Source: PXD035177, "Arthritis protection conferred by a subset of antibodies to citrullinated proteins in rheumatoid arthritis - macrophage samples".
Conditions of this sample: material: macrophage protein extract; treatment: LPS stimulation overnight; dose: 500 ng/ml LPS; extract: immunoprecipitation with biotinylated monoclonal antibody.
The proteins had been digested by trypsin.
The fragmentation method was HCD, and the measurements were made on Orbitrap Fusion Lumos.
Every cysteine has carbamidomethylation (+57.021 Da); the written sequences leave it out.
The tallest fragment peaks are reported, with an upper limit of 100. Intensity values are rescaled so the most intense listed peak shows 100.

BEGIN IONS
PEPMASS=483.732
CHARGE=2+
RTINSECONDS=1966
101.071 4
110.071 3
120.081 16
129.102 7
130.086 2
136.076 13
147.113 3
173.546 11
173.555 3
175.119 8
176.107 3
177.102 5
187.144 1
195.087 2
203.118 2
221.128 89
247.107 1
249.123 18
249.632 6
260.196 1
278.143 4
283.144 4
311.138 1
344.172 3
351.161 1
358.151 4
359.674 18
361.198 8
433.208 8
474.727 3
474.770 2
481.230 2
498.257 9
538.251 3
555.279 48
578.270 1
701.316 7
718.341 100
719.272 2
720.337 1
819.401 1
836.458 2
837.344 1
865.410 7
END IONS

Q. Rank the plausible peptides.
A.
* TFYGHWR	almost certain, 99%

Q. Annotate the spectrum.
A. 110.071 (imm(H)), 120.081 (imm(F)), 136.076 (imm(Y)), 175.119 (y1), 195.087 (internal GH), 221.128 (a2), 249.123 (b2), 278.143 (y4++), 283.144 (internal FY-CO), 311.138 (internal FY), 344.172 (y2-NH3), 351.161 (y5-NH3++), 358.151 (internal YGH), 359.674 (y5++), 361.198 (y2), 433.208 (y6++), 474.727 (precursor-H2O++), 481.230 (y3-NH3), 498.257 (y3), 538.251 (y4-NH3), 555.279 (y4), 701.316 (y5-NH3), 718.341 (y5), 865.410 (y6)